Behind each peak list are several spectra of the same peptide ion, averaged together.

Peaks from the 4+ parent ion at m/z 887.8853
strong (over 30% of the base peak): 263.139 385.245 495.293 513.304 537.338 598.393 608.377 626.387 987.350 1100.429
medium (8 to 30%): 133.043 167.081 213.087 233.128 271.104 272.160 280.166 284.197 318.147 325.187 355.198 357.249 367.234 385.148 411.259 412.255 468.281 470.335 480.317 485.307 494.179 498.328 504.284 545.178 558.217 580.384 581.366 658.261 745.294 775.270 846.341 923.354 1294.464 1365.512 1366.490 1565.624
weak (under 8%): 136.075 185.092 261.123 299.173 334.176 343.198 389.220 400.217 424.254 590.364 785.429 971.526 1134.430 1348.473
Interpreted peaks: 271.104 is y2, 385.148 is y3, 545.178 is y4, 658.261 is y5, 745.294 is y6, 846.341 is y7, 1134.430 is y9, 1294.464 is y10, 1565.624 is y13, 558.217 is b4, 775.270 is b6, 987.350 is b8, 494.179 is b8^2+, 1100.429 is b9, 1348.473 is y11-NH3, 923.354 is b8-CH4SO, 272.160 is int(SIA), 284.197 is int(LGL), 318.147 is int(GPY), 325.187 is int(GLGP), 355.198 is int(PSLG), 411.259 is int(IPSL), 468.281 is int(PSLGL), 133.043 is C(cam) immonium, 136.075 is Y immonium
Peptide call: M(+15.99)C(+57.02)HIGC(+57.02)PDIPSLGLGPYVSIAC(+57.02)C(+57.02)QTSLC(+57.02)NHD - good, 90%
Modifications: oxidation on M1, carbamidomethylation on C2, carbamidomethylation on C6, carbamidomethylation on C22, carbamidomethylation on C23 and carbamidomethylation on C28; Formula: C146H230N42O49S6; Calculated monoisotopic mass: 3547.5121 Da; Bond coverage: 13 of 30; Protein's organism: Homo sapiens; Order not fixed by the main ion series: M1-I4, G5-C6, P7-D8, P10-V18, S19-A21, C23-Q24, H30-D31

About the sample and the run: The material is from Homo sapiens. The experiment used HCD for fragmentation.